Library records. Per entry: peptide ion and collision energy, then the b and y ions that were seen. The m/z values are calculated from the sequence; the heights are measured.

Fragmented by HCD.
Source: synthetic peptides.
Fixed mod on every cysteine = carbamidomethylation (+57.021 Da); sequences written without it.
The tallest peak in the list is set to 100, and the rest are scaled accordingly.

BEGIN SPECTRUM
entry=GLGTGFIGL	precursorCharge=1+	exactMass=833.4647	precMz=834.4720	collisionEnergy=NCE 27
        mz  Abundance      label
--------------------------------
   646.356      100.0         b7
   533.272       82.7         b6
   664.366       32.7         y7
   302.207       19.2         y3
   703.377       17.3         b8
   449.276       15.4         y4
   329.182       11.5         b4
   506.297       11.5         y5
   607.345       11.5         y6
   386.203        7.7         b5
   171.113        3.8         b2
   189.123        1.9         y2
   228.134        1.9         b3
END SPECTRUM

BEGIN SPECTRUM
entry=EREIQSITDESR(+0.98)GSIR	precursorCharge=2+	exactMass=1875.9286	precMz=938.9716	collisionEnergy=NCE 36
        mz  Abundance      label
--------------------------------
  1072.527      100.0         b9
   432.257       55.0         y4
   175.119       53.0         y1
   805.416       37.0         y7
  1201.570       22.0        b10
   286.151       19.0         b2
   656.336       17.0         b5
   856.452       16.0         b7
   874.450       16.0      y15++
   676.374       15.0         y6
   375.235       14.0         y3
  1288.602       13.0        b11
   743.368       12.0         b6
   528.278       11.0         b4
  1021.491       10.0         y9
  1221.607       10.0        y11
   511.249        9.0       y9++
   957.500        9.0         b8
   288.203        8.0         y2
   415.194        8.0         b3
  1445.687        4.0        b12
  1134.575        3.0        y10
END SPECTRUM

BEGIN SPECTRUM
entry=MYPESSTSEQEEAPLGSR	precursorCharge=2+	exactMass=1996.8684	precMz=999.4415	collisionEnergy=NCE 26
        mz  Abundance      label
--------------------------------
   852.390      100.0      y16++
   529.309       15.0         y5
   600.346        6.0         y6
  1202.565        5.0        y11
   858.432        4.0         y8
   933.921        4.0      y17++
   986.490        4.0         y9
   295.111        3.0         b2
   319.172        3.0         y3
   729.389        3.0         y7
  1115.533        3.0        y10
  1303.612        3.0        y12
  1477.677        3.0        y14
  1390.645        2.0        y13
  1469.574        2.0        b13
   521.206        1.0         b4
   608.238        1.0         b5
  1703.772        1.0        y16
END SPECTRUM

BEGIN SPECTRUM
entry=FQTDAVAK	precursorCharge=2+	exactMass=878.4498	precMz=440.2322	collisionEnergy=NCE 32
        mz  Abundance      label
--------------------------------
   604.330      100.0         y6
   218.150       52.0         y2
   388.255       26.0         y4
   276.134       25.0         b2
   147.113       18.0         y1
   732.389       17.0         y7
   317.218       15.0         y3
   503.282       15.0         y5
   377.182        2.0         b3
END SPECTRUM

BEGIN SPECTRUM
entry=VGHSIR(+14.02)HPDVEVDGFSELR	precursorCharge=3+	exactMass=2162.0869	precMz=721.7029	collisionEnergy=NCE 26
        mz  Abundance      label
--------------------------------
   935.476      100.0      y16++
   621.323       80.8      b11++
   681.830       69.3      y12++
   507.267       67.9       b9++
   801.448       60.3         b7
   728.371       55.1      b13++
   823.394       52.6         y7
   670.857       47.5      b12++
   708.367       46.2         y6
   922.463       35.9         y8
   556.802       32.1      b10++
   288.203       30.8         y2
   294.156       28.2         b3
   938.453       28.2      b17++
  1051.505       26.9         y9
  1150.574       26.9        y10
   891.960       23.1      y15++
   401.228       18.0       b7++
   750.360       16.7      y13++
   835.418       14.1      y14++
   504.278       11.5         y4
   381.188        7.7         b4
   175.119        6.4         y1
   756.881        5.1      b14++
   830.416        5.1      b15++
   994.995        5.1      b18++
  1004.006        5.1      y17++
   494.272        3.8         b5
END SPECTRUM

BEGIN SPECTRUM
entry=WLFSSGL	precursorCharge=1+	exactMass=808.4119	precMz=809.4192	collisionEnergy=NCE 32
        mz  Abundance      label
--------------------------------
   300.171      100.0         b2
   276.155       24.0         y3
   447.239       20.0         b3
   510.256       16.0         y5
   189.123       13.0         y2
   363.187       11.0         y4
   132.102        7.0         y1
   534.271        4.0         b4
END SPECTRUM

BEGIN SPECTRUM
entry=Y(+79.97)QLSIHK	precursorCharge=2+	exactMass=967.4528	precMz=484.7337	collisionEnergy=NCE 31
        mz  Abundance      label
--------------------------------
   597.372      100.0         y5
   372.096       87.0         b2
   484.288       80.0         y4
   284.172       67.0         y2
   147.113       29.0         y1
   397.256       17.0         y3
   485.180        8.0         b3
   725.430        7.0         y6
   363.219        6.0       y6++
   822.355        6.0         b6
   572.212        4.0         b4
END SPECTRUM

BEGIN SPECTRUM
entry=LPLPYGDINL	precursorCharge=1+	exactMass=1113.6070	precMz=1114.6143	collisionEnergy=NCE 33
        mz  Abundance      label
--------------------------------
   791.393      100.0         y7
   211.144       44.0         b2
   756.393       36.0         b7
   324.228       15.0         b3
   421.281       13.0         b4
  1001.530       11.0         y9
   246.145       10.0         y2
   904.477        9.0         y8
   584.344        8.0         b5
   869.477        7.0         b8
   983.520        6.0         b9
   641.366        5.0         b6
   531.277        4.0         y5
   694.341        4.0         y6
   359.229        2.0         y3
END SPECTRUM